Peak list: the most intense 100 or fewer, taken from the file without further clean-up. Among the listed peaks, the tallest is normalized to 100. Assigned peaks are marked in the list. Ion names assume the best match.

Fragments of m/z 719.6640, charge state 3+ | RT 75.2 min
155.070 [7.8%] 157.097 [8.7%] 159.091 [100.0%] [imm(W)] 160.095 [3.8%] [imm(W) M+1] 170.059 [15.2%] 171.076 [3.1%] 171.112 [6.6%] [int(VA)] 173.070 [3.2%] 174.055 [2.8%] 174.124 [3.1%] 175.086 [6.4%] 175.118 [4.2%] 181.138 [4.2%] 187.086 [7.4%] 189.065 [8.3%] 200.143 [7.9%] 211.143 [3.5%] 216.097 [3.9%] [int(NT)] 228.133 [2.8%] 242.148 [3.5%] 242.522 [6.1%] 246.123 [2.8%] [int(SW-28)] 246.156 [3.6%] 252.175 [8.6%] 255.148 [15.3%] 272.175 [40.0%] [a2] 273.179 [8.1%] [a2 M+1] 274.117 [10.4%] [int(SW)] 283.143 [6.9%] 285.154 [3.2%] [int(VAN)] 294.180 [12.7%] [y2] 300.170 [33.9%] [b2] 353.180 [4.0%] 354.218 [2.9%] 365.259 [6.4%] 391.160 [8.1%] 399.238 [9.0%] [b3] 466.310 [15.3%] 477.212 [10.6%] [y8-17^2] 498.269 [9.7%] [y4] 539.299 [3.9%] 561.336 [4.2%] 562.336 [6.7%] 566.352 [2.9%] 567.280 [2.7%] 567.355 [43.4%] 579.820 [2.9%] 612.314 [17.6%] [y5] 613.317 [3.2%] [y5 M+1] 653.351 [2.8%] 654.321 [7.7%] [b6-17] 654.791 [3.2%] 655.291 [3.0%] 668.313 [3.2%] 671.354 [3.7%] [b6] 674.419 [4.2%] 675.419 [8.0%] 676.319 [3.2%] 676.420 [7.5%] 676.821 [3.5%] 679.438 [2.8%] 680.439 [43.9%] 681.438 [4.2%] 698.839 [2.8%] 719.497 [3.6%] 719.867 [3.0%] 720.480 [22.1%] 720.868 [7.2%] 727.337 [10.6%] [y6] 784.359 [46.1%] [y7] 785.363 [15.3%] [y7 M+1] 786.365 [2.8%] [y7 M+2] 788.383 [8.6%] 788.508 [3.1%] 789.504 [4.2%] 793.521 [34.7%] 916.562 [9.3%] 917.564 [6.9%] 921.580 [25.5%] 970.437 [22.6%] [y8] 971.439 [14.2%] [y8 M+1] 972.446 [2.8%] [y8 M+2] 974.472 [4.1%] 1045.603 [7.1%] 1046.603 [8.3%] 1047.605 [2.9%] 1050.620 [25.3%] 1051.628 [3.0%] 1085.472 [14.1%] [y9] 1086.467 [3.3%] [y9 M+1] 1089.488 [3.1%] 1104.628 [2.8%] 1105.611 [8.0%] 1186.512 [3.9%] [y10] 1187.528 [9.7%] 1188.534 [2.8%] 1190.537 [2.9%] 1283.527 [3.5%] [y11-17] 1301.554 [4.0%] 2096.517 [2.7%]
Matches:
- WLVANSWNTDWGDNGFFK	99%
Elemental formula: C102H133N25O28 | Theoretical neutral mass: 2155.9752 Da | Intensity explained: 44% | Backbone bonds with an ion: 11 of 17 | Organism: Homo sapiens | Order not shown by the fragments: W1-L2, A4-S6, W7-N8, G15-F16, F17-K18

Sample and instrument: The sample analysed here came from Homo sapiens. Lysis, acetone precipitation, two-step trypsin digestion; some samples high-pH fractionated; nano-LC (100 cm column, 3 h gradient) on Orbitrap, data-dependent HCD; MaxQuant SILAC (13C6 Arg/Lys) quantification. The sample: strain: HCA2-hTert; material: primary fibroblasts; genotype: ATG5 knockout; treatment: heavy SILAC labeling (13C6 Arg, 13C6 Lys); time: 4 days of labeling; medium: SILAC MEM with 15% dialyzed FBS; setting: confluent quiescent culture; fraction: 8. The method of fragmentation was HCD.